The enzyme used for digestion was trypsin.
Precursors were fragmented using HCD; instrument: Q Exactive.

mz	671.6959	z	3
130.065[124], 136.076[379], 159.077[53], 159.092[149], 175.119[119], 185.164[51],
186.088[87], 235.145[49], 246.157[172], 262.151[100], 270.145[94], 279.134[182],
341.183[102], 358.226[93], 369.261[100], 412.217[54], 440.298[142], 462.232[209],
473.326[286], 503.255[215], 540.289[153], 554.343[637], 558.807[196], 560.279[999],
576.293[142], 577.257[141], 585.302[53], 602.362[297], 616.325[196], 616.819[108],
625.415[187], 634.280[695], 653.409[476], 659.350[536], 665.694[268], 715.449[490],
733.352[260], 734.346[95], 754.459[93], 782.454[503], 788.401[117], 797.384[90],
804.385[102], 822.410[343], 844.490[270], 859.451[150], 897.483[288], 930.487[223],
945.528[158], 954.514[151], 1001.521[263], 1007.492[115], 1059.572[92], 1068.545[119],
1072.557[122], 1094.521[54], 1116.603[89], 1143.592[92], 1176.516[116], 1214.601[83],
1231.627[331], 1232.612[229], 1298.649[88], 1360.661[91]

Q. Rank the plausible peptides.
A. RLVANVEN[+0.9840]GNTELEGLRK (0.99)

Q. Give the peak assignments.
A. y4 473.326, y5 +E 602.362, y6 +L 715.449, y6++ 358.226, y7 +E 844.490, y8 +T 945.528, y9 +N 1059.572, y10 +G 1116.603, y10++ 558.807, y11 +N[+0.9840] 1231.627, y11++ 616.325, y12 +E 1360.661, b3 +RLV 369.261, b4 +A 440.298, b5 +N 554.343, b6 +V 653.409, b7 +E 782.454, b8 +N[+0.9840] 897.483, b9 +G 954.514, b10 +N 1068.545, b11++ +T 585.302, b12 +E 1298.649, y11-NH3 1214.601, b11-H2O++ 576.293, a6 625.415, a7 754.459, precursor-H2O+++ 665.694, int(AN) 186.088